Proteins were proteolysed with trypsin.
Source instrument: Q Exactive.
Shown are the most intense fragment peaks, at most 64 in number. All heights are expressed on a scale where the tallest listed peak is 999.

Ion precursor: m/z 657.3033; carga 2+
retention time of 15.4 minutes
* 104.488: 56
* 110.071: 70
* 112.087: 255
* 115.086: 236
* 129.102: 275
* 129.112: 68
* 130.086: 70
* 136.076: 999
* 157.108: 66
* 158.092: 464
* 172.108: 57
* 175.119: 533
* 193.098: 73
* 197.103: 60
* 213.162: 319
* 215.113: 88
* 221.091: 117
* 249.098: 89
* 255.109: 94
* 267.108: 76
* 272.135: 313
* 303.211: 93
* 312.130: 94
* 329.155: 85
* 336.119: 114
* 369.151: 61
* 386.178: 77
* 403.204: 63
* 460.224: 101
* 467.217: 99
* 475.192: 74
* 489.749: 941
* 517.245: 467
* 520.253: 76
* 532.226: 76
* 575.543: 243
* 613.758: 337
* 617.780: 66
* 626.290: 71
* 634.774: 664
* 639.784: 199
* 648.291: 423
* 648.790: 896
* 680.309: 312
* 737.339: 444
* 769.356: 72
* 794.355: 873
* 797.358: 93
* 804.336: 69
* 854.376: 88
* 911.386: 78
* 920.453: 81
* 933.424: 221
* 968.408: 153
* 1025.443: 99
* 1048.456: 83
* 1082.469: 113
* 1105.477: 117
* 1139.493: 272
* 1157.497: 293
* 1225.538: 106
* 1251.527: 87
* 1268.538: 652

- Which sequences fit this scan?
  RDNSFQYNNR - 99%

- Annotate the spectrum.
  112.087 is immonium R-NH3; 129.112 is a(1)+; 136.076 is immonium Y; 157.108 is y(1)-H2O+; 158.092 is y(1)-NH3+; 175.119 is y(1)+; 255.109 is b(2)-NH3+; 272.135 is b(2)+; 369.151 is b(3)-NH3+; 386.178 is b(3)+; 403.204 is y(3)+; 648.291 is prec-H2O++; 648.790 is prec-NH3++; 1025.443 is b(8)+; 1139.493 is b(9)+; 1157.497 is y(9)+